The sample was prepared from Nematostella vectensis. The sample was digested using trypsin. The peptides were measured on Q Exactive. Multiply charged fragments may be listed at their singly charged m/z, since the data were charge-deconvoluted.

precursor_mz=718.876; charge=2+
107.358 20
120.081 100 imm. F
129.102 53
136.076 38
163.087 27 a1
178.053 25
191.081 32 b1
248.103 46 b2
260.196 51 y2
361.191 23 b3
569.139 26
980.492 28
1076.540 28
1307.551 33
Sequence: (carb)-FGITDVQELMKL, toss-up, 40%